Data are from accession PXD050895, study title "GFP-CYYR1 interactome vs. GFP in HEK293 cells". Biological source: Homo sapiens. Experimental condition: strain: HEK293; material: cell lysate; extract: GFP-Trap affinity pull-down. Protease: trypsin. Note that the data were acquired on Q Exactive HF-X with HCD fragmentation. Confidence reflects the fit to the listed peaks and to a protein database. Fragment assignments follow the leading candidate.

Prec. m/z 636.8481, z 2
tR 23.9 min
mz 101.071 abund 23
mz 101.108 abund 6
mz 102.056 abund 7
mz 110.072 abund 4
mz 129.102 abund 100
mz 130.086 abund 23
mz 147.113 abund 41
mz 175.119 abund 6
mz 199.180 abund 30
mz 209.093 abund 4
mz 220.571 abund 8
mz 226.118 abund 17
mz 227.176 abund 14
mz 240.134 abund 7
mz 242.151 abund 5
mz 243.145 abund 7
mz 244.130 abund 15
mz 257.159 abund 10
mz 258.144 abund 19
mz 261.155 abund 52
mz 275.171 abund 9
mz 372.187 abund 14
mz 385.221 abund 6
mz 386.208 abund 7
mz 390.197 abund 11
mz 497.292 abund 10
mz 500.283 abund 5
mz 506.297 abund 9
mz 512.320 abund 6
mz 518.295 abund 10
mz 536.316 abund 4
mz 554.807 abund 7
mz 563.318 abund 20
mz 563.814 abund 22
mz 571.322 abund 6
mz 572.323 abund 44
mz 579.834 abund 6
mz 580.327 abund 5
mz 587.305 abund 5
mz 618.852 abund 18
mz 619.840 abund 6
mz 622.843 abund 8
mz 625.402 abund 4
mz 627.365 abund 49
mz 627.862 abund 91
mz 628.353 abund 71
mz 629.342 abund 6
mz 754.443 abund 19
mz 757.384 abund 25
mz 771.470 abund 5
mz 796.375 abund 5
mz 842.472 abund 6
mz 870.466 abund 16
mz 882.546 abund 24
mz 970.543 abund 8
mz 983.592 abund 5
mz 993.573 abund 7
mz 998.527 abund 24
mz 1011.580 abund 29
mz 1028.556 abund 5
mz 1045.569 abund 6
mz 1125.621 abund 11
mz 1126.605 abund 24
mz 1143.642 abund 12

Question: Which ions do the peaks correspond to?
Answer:
147.113	y1+
275.171	y2+
757.384	b6+
870.466	b7+
998.527	b8+
129.102	y1-H2O+
130.086	y1-NH3+
257.159	y2-H2O+
258.144	y2-NH3+
385.221	y3-H2O+
842.472	a7+
101.071	immonium Q
101.108	immonium K
102.056	immonium E

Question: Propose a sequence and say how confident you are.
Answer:
1. RTQLEEIQQK - almost certain, 99%
Probably mixed in: ILERLEKENK/2 at m/z 636.37, with b2+ 227.176, y2+ 261.155, y3+ 390.197, b4+ 512.320, y4+ 518.295, b5+ 625.402, b6+ 754.443, b7+ 882.546, b8+ 1011.580, y8+ 1045.569, b9+ 1125.621